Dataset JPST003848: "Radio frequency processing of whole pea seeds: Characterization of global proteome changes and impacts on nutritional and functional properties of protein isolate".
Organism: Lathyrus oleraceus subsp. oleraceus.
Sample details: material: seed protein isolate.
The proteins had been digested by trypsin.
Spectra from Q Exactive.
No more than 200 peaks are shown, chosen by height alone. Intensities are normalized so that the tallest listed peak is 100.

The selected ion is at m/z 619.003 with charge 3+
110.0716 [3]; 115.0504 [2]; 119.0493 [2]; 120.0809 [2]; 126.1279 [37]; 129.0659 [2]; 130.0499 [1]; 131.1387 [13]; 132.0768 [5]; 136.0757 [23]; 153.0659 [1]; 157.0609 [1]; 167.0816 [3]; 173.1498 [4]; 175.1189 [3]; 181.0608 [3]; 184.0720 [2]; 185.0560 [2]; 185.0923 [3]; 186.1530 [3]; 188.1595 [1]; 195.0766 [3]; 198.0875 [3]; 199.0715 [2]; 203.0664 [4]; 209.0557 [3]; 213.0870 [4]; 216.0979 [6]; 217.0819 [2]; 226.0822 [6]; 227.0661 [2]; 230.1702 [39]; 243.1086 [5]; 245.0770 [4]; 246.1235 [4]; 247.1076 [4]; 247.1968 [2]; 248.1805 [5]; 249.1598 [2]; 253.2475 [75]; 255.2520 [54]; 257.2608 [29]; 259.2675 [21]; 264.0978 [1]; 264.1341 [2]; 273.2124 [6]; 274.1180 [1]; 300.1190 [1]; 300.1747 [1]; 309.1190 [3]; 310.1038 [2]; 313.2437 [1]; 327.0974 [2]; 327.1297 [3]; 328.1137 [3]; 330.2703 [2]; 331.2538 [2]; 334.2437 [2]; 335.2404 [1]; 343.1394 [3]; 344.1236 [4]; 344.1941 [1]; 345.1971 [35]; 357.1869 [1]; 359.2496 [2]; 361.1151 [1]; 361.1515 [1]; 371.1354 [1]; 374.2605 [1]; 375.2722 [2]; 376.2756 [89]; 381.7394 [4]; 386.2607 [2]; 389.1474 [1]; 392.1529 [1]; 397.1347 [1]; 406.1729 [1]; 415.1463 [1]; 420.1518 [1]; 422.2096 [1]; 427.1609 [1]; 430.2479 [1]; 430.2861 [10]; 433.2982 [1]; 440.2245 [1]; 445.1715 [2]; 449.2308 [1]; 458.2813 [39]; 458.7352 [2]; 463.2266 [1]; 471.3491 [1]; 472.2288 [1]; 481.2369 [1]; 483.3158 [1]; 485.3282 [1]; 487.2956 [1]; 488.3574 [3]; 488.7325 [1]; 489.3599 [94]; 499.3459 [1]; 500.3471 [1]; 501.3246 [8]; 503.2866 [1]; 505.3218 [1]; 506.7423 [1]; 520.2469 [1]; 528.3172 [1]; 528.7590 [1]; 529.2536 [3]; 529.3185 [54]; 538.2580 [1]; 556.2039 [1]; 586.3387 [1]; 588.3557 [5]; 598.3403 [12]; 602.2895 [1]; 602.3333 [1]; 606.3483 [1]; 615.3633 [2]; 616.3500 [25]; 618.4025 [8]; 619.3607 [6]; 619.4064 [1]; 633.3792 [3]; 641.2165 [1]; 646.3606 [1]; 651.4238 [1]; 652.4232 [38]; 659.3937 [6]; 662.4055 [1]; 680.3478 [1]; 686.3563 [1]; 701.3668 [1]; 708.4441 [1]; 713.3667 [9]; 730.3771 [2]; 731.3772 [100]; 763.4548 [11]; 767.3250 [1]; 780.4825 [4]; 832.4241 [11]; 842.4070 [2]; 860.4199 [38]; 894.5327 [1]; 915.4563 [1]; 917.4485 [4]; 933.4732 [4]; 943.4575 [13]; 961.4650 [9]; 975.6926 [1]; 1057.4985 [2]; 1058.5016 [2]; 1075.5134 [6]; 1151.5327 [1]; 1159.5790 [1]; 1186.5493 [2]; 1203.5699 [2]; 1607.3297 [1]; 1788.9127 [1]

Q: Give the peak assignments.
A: 376.2756 [y1], 489.3599 [y2], 652.4232 [y3], 780.4825 [y4], 894.5327 [y5], 345.1971 [b1], 458.2813 [b2], 529.3185 [b3], 616.3500 [b4], 731.3772 [b5], 860.4199 [b6], 961.4650 [b7], 1075.5134 [b8], 1203.5699 [b9], 359.2496 [y1-NH3], 471.3491 [y2-H2O], 763.4548 [y4-NH3], 598.3403 [b4-H2O], 713.3667 [b5-H2O], 842.4070 [b6-H2O], 943.4575 [b7-H2O], 1057.4985 [b8-H2O], 1186.5493 [b9-NH3], 430.2861 [a2], 501.3246 [a3], 588.3557 [a4], 832.4241 [a6], 933.4732 [a7], 185.0560 [internal SD-H2O], 198.0875 [internal TN-H2O], 203.0664 [internal SD], 216.0979 [internal TN], 217.0819 [internal DE-CO], 227.0661 [internal DE-H2O], 243.1086 [internal NQ], 245.0770 [internal DE], 406.1729 [internal NQY], 136.0757 [imm. Y], 230.1702 [whole tag], 126.1279 [reporter], 131.1387 [reporter], 1058.5016 [b8-H2O isotope]

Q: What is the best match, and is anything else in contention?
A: [+229.1629]-DLASDETNQYLK[+229.1629]
Certainty: 99%

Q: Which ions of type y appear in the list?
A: y1, y2, y3, y4 and y5.